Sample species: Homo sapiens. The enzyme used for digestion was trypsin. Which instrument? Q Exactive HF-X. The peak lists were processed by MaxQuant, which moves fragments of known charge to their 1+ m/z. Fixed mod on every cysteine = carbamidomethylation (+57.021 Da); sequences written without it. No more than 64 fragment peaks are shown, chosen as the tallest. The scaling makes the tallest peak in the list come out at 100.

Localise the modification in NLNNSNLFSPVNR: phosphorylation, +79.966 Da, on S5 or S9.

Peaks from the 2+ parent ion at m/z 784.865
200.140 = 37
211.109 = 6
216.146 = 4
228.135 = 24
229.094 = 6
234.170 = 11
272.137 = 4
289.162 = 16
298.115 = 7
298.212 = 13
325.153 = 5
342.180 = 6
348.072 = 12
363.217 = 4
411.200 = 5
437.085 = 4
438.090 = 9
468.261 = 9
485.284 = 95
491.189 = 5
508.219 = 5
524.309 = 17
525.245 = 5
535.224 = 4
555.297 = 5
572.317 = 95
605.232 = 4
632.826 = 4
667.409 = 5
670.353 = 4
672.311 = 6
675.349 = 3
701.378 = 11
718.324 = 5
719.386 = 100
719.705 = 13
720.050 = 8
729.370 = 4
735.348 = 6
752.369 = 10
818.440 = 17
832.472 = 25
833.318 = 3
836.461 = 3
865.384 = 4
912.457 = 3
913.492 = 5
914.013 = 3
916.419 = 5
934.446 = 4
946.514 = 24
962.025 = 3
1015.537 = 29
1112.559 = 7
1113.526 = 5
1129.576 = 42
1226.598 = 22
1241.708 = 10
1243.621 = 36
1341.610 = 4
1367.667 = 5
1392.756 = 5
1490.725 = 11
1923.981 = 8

S5 is the modified position, so the peptide reads NLNNS(+79.97)NLFSPVNR. The assignment to S5 agrees with y5 at 572.317, y6 at 719.386 and y7 at 832.472, while the assignment to S9 does not.

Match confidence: confident
Fragment annotation:
ion	m/z
a2	200.140
b2-NH3	211.109
b2	228.135
internal NN	229.094
y2-NH3	272.137
y2	289.162
b3-NH3	325.153
b3	342.180
y4-NH3	468.261
y4	485.284
b5-H3PO4	525.245
y5-NH3	555.297
y5	572.317
y6-H2O	701.378
y6	719.386
b7-H3PO4	752.369
y7	832.472
b7-NH3	833.318
y8	946.514
y9-H3PO4	1015.537
y9	1113.526
y10-H3PO4	1129.576
y11-H3PO4	1243.621
y11	1341.610